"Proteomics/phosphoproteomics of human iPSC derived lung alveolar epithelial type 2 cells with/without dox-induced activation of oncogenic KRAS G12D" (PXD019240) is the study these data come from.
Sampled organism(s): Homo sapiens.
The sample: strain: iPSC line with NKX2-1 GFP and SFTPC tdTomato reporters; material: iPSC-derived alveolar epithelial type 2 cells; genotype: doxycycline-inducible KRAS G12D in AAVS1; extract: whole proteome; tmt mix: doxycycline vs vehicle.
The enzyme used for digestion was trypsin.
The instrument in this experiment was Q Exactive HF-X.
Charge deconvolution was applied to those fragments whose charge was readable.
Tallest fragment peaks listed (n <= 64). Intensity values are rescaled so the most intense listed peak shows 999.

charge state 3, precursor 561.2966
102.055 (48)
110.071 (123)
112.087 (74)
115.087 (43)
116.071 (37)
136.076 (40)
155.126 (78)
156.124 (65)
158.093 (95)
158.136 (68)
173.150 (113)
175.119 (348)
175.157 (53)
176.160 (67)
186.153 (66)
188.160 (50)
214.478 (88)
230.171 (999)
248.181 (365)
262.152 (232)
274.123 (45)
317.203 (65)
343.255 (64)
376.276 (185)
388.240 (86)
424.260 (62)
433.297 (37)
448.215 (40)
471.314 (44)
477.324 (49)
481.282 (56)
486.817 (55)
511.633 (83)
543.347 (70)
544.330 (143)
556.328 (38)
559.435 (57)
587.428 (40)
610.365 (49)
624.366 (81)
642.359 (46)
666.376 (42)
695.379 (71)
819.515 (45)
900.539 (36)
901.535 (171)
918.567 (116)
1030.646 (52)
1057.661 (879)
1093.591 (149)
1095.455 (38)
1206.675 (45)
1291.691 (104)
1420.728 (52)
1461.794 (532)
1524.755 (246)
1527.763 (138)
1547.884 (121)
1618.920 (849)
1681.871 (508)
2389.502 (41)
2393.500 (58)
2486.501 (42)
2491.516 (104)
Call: [TMT6plex]-K[TMT6plex]MENC[Carbamidomethyl]LGESR - probable
Molecular formula: C63[13C]8H122N18[15N]2O22S2
Calculated mass: 1680.8693 Da
Precursor error: -0.8 ppm
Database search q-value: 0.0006
Source protein: LIM domain and actin-binding protein 1 (LIMA1, Q9UHB6)
Position in protein: 160-169
Protein's organism: Homo sapiens
Precursor neutral mass: 1680.868 Da
Residues whose order the peaks leave open: M2-E3, C5-L6
Marked peaks: [(230.171, "tag ion"), (1681.871, "precursor"), (175.119, "y1"), (262.152, "y2"), (1291.691, "b7"), (158.093, "y1-17"), (112.087, "immonium R-17"), (424.260, "b3^2+"), (559.435, "a1"), (481.282, "b4^2+"), (1420.728, "b8"), (102.055, "immonium E"), (819.515, "a3"), (587.428, "b1"), (448.215, "y4"), (1095.455, "y9")]